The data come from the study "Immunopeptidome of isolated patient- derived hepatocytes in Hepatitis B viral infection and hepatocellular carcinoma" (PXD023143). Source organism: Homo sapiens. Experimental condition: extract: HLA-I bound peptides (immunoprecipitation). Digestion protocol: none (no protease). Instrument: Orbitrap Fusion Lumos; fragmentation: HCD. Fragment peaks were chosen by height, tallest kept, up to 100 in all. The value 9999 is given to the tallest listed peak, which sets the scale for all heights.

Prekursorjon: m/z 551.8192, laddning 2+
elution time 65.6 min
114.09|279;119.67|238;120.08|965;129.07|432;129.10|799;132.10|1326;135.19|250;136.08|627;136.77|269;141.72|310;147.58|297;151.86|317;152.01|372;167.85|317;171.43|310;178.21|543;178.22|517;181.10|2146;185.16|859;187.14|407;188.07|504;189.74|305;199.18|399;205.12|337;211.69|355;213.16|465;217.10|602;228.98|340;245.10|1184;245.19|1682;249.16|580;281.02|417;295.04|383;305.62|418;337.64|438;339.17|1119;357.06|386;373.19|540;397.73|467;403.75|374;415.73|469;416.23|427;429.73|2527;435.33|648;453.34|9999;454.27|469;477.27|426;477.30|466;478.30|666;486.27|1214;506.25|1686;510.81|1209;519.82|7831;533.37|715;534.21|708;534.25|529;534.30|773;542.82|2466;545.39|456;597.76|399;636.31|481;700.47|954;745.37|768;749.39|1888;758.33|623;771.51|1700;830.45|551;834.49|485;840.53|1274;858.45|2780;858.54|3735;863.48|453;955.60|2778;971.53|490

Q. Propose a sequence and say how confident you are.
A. M[+15.9949]PSASRVILL
Confidence: 0.99
Not ruled out: none close

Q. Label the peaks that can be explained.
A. parent-CH4SO 2+ = 519.82 | y8 = 858.54 | b8 = 858.45 | y9 = 955.60 | b8 2+ = 429.73 | parent-H2O 2+ = 542.82 | b2-CH4SO = 181.10 | y7 = 771.51 | y2 = 245.19 | y1 = 132.10 | y8-H2O = 840.53 | b9 2+ = 486.27 | b2 = 245.10 | b4-CH4SO = 339.17 | y6 = 700.47 | b7 = 745.37 | y9 2+ = 478.30 | a2 = 217.10 | a8 = 830.45 | b7 2+ = 373.19 | b9 = 971.53 | b9-H2O 2+ = 477.27 | y1-H2O = 114.09